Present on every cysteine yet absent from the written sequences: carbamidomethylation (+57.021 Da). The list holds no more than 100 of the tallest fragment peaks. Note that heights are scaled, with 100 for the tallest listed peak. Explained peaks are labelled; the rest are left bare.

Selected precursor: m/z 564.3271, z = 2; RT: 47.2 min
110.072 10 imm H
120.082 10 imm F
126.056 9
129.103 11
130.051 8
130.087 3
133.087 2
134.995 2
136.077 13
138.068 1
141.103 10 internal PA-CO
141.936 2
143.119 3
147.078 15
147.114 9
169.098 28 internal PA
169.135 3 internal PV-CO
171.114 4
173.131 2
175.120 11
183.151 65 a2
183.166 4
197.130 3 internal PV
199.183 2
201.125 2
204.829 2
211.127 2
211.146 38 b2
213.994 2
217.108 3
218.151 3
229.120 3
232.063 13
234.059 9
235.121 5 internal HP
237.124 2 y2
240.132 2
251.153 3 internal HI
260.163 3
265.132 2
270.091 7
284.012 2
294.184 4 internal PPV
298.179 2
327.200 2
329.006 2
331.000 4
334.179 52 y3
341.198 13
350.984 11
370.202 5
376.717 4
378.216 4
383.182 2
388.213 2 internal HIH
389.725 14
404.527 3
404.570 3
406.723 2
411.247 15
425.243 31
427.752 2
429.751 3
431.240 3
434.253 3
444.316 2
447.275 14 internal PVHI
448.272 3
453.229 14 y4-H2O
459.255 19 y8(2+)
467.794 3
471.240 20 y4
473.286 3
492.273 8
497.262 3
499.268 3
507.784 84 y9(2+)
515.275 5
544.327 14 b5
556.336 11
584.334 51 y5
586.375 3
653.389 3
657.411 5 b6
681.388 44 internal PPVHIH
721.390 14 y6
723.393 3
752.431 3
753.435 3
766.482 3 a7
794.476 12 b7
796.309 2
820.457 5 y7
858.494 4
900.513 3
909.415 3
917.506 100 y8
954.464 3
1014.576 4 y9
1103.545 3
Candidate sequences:
1. LPPVHIHPAF (0.99)
Formula: C56H82N14O11
Mass error: +9.7 ppm
Share of listed intensity explained: 64%
From protein: Forkhead box protein J1 (FOXJ1, Q92949)
Species: Homo sapiens
Measured neutral mass: 1126.640 Da
Order not shown by the fragments: A9-F10

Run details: Taxon: Homo sapiens. Peptides were fragmented with HCD.